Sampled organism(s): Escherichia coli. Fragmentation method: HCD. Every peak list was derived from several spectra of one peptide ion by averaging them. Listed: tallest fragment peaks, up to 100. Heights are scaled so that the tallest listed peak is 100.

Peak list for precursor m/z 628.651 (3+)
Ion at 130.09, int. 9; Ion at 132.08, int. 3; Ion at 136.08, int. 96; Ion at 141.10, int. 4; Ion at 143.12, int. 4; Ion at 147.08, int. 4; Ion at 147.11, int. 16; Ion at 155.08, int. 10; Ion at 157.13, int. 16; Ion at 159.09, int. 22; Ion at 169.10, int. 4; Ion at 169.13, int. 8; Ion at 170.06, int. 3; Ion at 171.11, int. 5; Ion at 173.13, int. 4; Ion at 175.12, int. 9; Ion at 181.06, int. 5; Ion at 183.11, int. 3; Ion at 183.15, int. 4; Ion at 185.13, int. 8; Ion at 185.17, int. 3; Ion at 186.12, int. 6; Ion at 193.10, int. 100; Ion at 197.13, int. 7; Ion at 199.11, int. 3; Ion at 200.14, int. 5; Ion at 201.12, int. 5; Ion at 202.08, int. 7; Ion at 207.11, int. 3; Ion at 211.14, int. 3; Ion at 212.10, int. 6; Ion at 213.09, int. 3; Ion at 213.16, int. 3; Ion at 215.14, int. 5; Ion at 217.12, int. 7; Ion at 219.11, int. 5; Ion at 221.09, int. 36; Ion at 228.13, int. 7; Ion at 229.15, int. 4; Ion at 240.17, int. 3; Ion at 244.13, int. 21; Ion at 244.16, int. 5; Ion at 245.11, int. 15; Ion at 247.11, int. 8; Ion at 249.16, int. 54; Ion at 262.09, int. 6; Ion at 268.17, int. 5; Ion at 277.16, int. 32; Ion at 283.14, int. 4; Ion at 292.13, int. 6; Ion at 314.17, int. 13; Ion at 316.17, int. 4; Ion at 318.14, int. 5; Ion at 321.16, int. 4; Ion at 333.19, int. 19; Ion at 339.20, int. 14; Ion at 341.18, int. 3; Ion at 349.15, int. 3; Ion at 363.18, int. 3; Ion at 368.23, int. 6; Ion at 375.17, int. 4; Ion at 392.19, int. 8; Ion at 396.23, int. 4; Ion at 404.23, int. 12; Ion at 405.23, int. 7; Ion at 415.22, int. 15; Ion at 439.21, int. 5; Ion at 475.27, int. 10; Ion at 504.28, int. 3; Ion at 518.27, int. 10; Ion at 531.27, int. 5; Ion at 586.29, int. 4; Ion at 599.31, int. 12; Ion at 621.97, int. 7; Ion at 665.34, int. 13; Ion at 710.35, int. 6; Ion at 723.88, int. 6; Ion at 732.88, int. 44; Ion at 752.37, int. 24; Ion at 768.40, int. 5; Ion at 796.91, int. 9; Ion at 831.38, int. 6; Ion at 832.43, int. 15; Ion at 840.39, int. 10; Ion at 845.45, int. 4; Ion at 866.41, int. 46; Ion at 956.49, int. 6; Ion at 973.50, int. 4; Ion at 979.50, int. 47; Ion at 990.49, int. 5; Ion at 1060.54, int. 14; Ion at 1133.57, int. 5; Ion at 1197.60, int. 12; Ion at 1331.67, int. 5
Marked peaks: 130.09 is y1-17, 136.08 is Y immonium, 141.10 is int. AP-28, 143.12 is int. GI-28, 147.11 is y1, 155.08 is int. PG, 157.13 is int. IA-28, 159.09 is W immonium, 169.10 is int. AP, 171.11 is int. GI, 185.13 is int. IA, 193.10 is a2, 221.09 is b2, 268.17 is int. PGI, 283.14 is int. GAPG, 292.13 is b3, 316.17 is y2-17, 321.16 is a4, 333.19 is y2, 339.20 is int. APGI, 349.15 is b4, 404.23 is y3, 405.23 is int. PGIH, 475.27 is y4, 599.31 is y10(2+), 723.88 is y13-18(2+), 732.88 is y13(2+), 768.40 is y14(2+), 796.91 is y15(2+), 832.43 is y16(2+), 845.45 is y7, 956.49 is y8-17, 973.50 is y8, 1060.54 is y9, 1197.60 is y10
Peptide call: GYAGAPGIHSQEQIAAWK
ID confidence: near certain
Also possible: none
Formula: C85H126N24O25 | Calculated monoisotopic mass: 1882.9326 Da | Intensity explained: 51% | Cleavages seen: 12 of 17 | Residues whose order the peaks leave open: G1-Y2, P6-I8, E12-I14